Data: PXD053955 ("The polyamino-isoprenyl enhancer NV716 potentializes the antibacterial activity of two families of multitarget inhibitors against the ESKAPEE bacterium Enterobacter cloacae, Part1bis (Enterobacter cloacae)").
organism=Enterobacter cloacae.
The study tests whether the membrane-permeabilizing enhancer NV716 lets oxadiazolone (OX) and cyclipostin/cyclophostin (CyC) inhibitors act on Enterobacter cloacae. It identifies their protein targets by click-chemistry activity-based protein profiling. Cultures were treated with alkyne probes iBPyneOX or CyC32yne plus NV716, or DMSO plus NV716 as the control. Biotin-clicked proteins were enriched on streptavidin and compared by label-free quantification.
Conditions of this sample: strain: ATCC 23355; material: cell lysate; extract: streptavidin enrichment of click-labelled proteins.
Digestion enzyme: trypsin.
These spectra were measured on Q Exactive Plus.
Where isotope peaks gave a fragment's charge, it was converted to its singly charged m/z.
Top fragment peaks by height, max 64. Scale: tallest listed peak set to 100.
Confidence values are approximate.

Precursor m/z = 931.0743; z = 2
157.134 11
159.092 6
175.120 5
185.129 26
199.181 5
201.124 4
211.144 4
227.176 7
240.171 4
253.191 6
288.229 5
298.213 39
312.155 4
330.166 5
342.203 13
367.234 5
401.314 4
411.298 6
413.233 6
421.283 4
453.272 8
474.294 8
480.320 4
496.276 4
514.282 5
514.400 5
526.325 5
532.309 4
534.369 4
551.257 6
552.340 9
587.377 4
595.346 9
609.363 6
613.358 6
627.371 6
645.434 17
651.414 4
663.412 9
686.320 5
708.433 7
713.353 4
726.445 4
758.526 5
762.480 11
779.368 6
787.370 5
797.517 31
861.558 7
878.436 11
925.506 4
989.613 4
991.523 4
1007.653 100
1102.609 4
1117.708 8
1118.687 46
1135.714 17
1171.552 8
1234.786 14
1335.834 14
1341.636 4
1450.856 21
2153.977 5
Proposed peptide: AILLDTVQPLPLIEVVK
ID confidence: 0.99
Chemical formula: C88H153N19O24
Monoisotopic mass: 1860.1336 Da
Precursor mass error: +0.2 ppm
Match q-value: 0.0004
Observed mass: 1860.134 Da
Order not fixed by the main ion series: A1-I2, P9-L10, P11-L12, E14-K17
Peak assignments:
mz,ion
474.29,y4
587.38,y5
797.52,y7
1007.65,y9
1135.71,y10
1234.79,y11
1335.83,y12
1450.86,y13
185.13,b2
298.21,b3
411.30,b4
526.33,b5
627.37,b6
726.45,b7
1117.71,y10-H2O
1118.69,y10-NH3
609.36,b6-H2O
708.43,b7-H2O
157.13,a2
199.18,int. IL-CO
201.12,int. TV
211.14,int. PL
227.18,int. IL
312.16,int. LDT-H2O
330.17,int. LDT
342.20,int. LLD
421.28,int. PLPL
453.27,int. PLIE
534.37,int. PLPLI
552.34,int. PLIEV
651.41,int. PLIEVV
663.41,int. PLPLIE